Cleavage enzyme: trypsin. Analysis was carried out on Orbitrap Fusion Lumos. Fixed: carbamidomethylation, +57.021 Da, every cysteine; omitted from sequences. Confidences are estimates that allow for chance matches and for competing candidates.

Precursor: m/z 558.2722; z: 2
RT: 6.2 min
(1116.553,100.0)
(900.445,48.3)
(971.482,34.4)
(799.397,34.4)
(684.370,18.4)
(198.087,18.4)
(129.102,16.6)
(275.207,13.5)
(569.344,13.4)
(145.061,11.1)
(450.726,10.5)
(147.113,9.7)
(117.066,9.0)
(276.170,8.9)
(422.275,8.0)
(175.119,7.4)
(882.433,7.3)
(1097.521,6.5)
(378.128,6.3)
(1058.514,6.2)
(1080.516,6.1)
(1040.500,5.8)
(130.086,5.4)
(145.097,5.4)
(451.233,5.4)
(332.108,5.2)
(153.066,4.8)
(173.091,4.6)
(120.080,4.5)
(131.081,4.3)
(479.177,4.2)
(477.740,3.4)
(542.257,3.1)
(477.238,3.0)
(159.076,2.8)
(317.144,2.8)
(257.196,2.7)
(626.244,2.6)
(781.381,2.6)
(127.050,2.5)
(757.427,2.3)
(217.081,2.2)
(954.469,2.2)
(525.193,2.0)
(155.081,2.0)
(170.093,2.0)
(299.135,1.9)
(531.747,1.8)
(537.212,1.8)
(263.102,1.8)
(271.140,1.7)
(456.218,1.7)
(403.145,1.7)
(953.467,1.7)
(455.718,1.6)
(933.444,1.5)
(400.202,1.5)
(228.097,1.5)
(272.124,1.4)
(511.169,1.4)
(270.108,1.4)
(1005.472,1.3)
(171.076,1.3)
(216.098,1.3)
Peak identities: y1 at 147.113 | y2 at 275.207 | y3 at 422.275 | y4 at 569.344 | y5 at 684.370 | y6 at 799.397 | y6 2+ at 400.202 | y7 at 900.445 | y7 2+ at 450.726 | y8 at 971.482 | y9 at 1058.514 | b2 at 145.061 | b3 at 216.098 | b4 at 317.144 | y1-H2O at 129.102 | y1-NH3 at 130.086 | y2-H2O at 257.196 | y6-H2O at 781.381 | y7-H2O at 882.433 | y8-H2O at 953.467 | y8-H2O 2+ at 477.238 | y9-H2O at 1040.500 | b2-H2O at 127.050 | b3-H2O at 198.087 | b4-H2O at 299.135 | a2 at 117.066 | internal SA-CO at 131.081 | internal AT-CO at 145.097 | internal AT-H2O at 155.081 | internal SA at 159.076 | internal AT at 173.091 | internal TD at 217.081 | internal DF at 263.102 | internal FK at 276.170 | internal TDD at 332.108 | internal DDF at 378.128 | internal ATDD at 403.145 | internal TDDF at 479.177 | internal DDFF at 525.193 | F immonium at 120.080 | y8-H2O 2+ 13C at 477.740
Interpretation: GSATDDFFKK
Confidence: near certain, 99%
Mods: none
Formula: C50H74N12O17
Calculated mass: 1114.5295 Da
Mass error: +0.3 ppm
Backbone bonds with an ion: 9 of 9
Stretches of unproven order: none